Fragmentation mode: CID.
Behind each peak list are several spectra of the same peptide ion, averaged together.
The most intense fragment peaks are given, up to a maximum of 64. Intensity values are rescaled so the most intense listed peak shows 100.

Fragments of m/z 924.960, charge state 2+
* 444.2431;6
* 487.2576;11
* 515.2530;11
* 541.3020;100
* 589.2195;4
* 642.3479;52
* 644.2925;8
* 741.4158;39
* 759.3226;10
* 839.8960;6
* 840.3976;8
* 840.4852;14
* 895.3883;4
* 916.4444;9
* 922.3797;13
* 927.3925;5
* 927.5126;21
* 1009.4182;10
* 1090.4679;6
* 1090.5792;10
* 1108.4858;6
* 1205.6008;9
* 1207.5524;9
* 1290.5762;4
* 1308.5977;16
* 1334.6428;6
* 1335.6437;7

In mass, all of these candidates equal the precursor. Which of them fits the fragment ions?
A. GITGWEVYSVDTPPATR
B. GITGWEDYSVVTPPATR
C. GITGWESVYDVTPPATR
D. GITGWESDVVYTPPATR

Selected: B, GITGWEDYSVVTPPATR. A count of matched b and y ions gives 10 for A, 18 for B, 12 for C and 10 for D.

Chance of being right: 99%
Assignments: [(444.2431, "y4"), (487.2576, "a5"), (515.2530, "b5"), (541.3020, "y5"), (642.3479, "y6"), (644.2925, "b6"), (741.4158, "y7"), (759.3226, "b7"), (839.8960, "y15²⁺"), (840.3976, "y15²⁺+i"), (840.4852, "y8"), (916.4444, "parent-NH3²⁺"), (922.3797, "b8"), (927.5126, "y9"), (1009.4182, "b9"), (1090.4679, "b10-H2O"), (1090.5792, "y10"), (1108.4858, "b10"), (1205.6008, "y11"), (1207.5524, "b11"), (1290.5762, "b12-H2O"), (1308.5977, "b12"), (1334.6428, "y12"), (1335.6437, "y12+i")]